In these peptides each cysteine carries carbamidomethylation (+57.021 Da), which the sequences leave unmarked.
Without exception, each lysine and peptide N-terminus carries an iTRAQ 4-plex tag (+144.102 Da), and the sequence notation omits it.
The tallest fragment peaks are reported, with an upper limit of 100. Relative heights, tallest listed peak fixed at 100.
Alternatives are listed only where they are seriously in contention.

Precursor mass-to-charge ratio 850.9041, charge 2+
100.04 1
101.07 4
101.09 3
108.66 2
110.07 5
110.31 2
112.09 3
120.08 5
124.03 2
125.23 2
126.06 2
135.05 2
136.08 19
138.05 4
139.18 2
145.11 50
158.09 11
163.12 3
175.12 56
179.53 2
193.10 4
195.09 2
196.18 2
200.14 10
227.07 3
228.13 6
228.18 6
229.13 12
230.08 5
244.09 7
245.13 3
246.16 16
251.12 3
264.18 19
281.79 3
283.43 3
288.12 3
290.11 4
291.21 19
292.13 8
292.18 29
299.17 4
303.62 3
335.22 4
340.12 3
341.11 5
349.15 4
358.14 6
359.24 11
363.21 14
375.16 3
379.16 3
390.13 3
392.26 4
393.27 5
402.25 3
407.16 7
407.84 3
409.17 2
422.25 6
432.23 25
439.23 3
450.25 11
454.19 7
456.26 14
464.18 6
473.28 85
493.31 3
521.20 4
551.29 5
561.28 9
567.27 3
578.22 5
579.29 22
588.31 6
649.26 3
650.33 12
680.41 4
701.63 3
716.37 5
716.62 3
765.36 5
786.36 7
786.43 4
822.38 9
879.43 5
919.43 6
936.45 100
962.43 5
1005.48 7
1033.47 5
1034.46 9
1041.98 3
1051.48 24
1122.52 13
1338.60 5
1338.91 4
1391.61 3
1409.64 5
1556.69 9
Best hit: FASEAN(+0.98)GYQDNIAR, very strong, 99%
PTMs: deamidation on N6
Calculated mass: 1699.7924 Da
Intensity explained: 79%
Cleavages seen: 13 of 13
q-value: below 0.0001
Interpreted peaks: 936.45 y(8), 473.28 y(4), 175.12 y(1), 145.11 intact tag, 292.18 b(1), 432.23 b(3)-H2O, 1051.48 y(9), 579.29 b(4), 264.18 a(1), 136.08 immonium Y, 246.16 y(2), 363.21 b(2), 456.26 y(4)-NH3, 1122.52 y(10), 650.33 b(5), 229.13 y(2)-NH3, 450.25 b(3), 359.24 y(3), 158.09 y(1)-NH3, 200.14 internal-NI-CO, 822.38 b(7), 561.28 b(4)-H2O, 1034.46 y(9)-NH3, 292.13 internal-YQ, 244.09 internal-QD, 407.16 internal-YQD, 422.25 a(3), 228.13 internal-NI, 919.43 y(8)-NH3, 358.14 internal-QDN, 464.18 internal-N(+0.98)GYQ, 588.31 y(5), 551.29 a(4), 879.43 y(7), 1033.47 y(9)-H2O, 120.08 immonium F, 765.36 b(6), 1409.64 y(13), 230.08 internal-DN, 716.37 y(6), 1338.60 y(12), 299.17 internal-NIA, 335.22 a(2), 521.20 internal-YQDN, 101.07 immonium Q, 349.15 internal-GYQ, 112.09 immonium R-NH3, 288.12 internal-ASE

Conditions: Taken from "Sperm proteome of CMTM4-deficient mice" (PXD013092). Organism of origin: Mus musculus. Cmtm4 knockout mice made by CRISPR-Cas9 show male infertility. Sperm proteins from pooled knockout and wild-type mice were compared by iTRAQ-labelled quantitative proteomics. Sample details: material: sperm; itraq mix: Cmtm4 knockout and wild type. The protease used was trypsin. The instrument used was Q Exactive.